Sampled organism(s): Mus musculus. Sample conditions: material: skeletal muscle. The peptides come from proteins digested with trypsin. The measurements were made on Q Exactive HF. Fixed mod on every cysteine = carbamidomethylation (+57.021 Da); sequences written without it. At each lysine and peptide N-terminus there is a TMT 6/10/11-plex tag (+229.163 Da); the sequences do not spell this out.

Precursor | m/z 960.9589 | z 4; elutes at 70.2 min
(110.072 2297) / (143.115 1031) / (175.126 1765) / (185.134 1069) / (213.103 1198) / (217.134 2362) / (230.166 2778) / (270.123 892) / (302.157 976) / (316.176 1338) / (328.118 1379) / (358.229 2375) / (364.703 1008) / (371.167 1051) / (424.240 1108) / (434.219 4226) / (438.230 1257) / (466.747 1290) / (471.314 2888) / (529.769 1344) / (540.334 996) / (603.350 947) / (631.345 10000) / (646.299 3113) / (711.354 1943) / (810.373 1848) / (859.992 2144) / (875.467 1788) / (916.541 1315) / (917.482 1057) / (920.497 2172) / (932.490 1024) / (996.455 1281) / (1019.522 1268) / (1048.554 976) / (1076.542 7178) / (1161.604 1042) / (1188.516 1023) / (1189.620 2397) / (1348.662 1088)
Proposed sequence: QICPFGSGIIVGPDDSAVDM[+15.9949]DECKEPDVCR
Confidence in the match: good, 90%
PTMs: oxidation on M20; Mass error: +4.8 ppm; Share of listed intensity explained: 49%; Bond coverage: 10 of 29; From protein: Fibrillin-1 (Fbn1, Q61554); Residues whose order the peaks leave open: P4-F5, I10-E25, P26-D27, V28-R30
Ions assigned:
(110.072 2297) n/a / (143.115 1031) n/a / (175.126 1765) n/a / (185.134 1069) n/a / (213.103 1198) n/a / (217.134 2362) n/a / (230.166 2778) n/a / (270.123 892) n/a / (302.157 976) n/a / (316.176 1338) n/a / (328.118 1379) n/a / (358.229 2375) b(1) / (364.703 1008) n/a / (371.167 1051) n/a / (424.240 1108) n/a / (434.219 4226) y(3) / (438.230 1257) n/a / (466.747 1290) n/a / (471.314 2888) b(2) / (529.769 1344) n/a / (540.334 996) n/a / (603.350 947) a(3) / (631.345 10000) b(3) / (646.299 3113) y(5) / (711.354 1943) n/a / (810.373 1848) n/a / (859.992 2144) n/a / (875.467 1788) b(5) / (916.541 1315) n/a / (917.482 1057) n/a / (920.497 2172) n/a / (932.490 1024) b(6) / (996.455 1281) n/a / (1019.522 1268) b(7) / (1048.554 976) a(8) / (1076.542 7178) b(8) / (1161.604 1042) n/a / (1188.516 1023) n/a / (1189.620 2397) b(9) / (1348.662 1088) n/a